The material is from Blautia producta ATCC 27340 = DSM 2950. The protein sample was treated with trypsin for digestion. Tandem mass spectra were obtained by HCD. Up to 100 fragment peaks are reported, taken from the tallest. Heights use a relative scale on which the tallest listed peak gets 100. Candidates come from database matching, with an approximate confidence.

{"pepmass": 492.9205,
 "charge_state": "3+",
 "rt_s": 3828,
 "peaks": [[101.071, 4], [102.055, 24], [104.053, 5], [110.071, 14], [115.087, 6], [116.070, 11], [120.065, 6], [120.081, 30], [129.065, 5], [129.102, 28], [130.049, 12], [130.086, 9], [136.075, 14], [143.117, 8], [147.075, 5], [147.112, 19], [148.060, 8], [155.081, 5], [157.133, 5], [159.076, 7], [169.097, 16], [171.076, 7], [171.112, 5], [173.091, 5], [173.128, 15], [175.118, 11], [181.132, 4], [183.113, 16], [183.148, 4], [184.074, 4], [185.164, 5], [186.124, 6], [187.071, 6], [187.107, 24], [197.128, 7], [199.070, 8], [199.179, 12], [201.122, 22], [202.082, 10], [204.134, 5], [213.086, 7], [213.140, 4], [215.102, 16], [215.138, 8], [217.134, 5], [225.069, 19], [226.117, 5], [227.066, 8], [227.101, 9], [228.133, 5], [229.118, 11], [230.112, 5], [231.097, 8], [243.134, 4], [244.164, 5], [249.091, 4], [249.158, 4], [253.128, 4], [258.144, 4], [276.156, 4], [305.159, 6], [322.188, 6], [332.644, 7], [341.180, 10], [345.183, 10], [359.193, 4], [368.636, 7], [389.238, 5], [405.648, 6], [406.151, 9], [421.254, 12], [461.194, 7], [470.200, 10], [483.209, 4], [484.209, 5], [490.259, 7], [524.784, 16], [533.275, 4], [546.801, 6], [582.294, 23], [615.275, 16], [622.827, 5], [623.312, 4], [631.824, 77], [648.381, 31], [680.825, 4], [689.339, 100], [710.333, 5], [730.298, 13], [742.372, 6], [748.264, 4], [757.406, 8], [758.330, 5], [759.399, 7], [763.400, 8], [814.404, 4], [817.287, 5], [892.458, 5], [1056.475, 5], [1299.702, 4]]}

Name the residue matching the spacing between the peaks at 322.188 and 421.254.
The gap amounts to 99.066; the matching residue is valine (V) at residue mass 99.068.

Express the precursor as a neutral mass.
The neutral mass is 1475.740 Da, from (m/z − 1.00728) × 3.

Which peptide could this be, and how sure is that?
VDVDREN(deam)GGIVFR
P(correct): 0.99

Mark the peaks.
175.12 y_1 +R
322.19 y_2 +F
421.25 y_3 +V
648.38 y_6 +GGI
763.40 y_7 +N(deam)
892.46 y_8 +E
524.78 y_9++ +R
582.29 y_10++ +D
631.82 y_11++ +V
689.34 y_12++ +D
215.10 b_2 +VD
1056.48 b_10
305.16 y_2-NH3
622.83 y_11-H2O++
623.31 y_11-NH3++
680.83 y_12-NH3++
187.11 a_2
228.13 int. GGI
102.06 immonium E
120.08 immonium F

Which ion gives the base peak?
For m/z 689.339, the assignment is y_12++: the last 12 residues (DVDRENGGIVFR), charge 2+.